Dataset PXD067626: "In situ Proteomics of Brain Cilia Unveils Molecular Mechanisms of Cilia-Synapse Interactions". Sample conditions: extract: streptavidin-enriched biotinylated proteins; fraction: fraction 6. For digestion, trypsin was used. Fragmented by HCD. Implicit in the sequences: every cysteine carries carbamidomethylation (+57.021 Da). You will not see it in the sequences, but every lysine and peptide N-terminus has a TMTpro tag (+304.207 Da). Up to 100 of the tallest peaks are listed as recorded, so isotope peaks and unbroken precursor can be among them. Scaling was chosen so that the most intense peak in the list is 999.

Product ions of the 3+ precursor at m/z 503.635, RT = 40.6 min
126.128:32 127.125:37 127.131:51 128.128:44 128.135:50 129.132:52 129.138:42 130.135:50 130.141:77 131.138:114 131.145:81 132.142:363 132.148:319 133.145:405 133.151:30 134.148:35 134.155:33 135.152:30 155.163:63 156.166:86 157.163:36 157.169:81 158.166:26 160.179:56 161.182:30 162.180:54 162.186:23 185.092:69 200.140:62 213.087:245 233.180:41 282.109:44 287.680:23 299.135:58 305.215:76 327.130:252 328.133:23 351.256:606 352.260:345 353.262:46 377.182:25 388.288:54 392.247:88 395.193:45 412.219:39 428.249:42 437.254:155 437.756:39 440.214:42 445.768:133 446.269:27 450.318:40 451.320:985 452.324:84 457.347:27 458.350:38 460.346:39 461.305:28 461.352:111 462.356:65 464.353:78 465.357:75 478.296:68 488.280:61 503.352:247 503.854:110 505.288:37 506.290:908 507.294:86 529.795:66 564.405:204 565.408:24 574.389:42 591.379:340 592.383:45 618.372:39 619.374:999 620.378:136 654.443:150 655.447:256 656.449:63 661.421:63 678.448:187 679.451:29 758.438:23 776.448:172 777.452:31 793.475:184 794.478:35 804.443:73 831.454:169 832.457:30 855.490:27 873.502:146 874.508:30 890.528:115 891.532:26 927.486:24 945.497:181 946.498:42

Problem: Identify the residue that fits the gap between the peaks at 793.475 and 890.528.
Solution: The gap equals 97.053 and corresponds to proline (P), which has a residue mass of 97.053.

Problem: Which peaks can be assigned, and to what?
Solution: 451.320 [y1 +K], 564.405 [y2 +L], 678.448 [y3 +N], 793.475 [y4 +D], 890.528 [y5 +P], 445.768 [y5^2], 392.247 [b1 +S], 506.290 [b2 +N], 619.374 [b3 +L], 831.454 [b5 +PD], 945.497 [b6 +N], 661.421 [y3-NH3], 776.448 [y4-NH3], 873.502 [y5-NH3], 437.254 [y5-NH3^2], 488.280 [b2-H2O], 927.486 [b6-H2O], 478.296 [a2], 591.379 [a3], 185.092 [int(PD-CO)], 213.087 [int(PD)], 327.130 [int(PDN)], 440.214 [int(NLPD)], 305.215 [whole tag], 126.128 [reporter ion], 127.125 [reporter ion], 127.131 [reporter ion], 128.128 [reporter ion], 128.135 [reporter ion], 129.132 [reporter ion], 129.138 [reporter ion], 130.135 [reporter ion], 130.141 [reporter ion], 131.138 [reporter ion], 131.145 [reporter ion], 132.142 [reporter ion], 132.148 [reporter ion], 133.145 [reporter ion], 133.151 [reporter ion], 134.148 [reporter ion], 134.155 [reporter ion], 135.152 [reporter ion], 328.133 [int(PDN) iso1], 437.756 [y5-NH3^2 iso1], 446.269 [y5^2 iso1], 452.324 [y1 iso1], 507.294 [b2 iso1], 565.408 [y2 iso1], 592.383 [a3 iso1], 620.378 [b3 iso1], 679.451 [y3 iso1], 777.452 [y4-NH3 iso1], 794.478 [y4 iso1], 832.457 [b5 iso1], 874.508 [y5-NH3 iso1], 891.532 [y5 iso1], 946.498 [b6 iso1]

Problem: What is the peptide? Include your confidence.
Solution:
* SNLPDNLK (0.99)

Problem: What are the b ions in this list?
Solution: b1, b2, b3, b5 and b6.

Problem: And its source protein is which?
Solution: Cytoplasmic dynein 1 heavy chain 1 (Dync1h1, Q9JHU4), residues 2024 to 2031.

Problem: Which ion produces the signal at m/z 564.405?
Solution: m/z 564.405 represents y2, namely the last 2 residues (LK), charge 1+.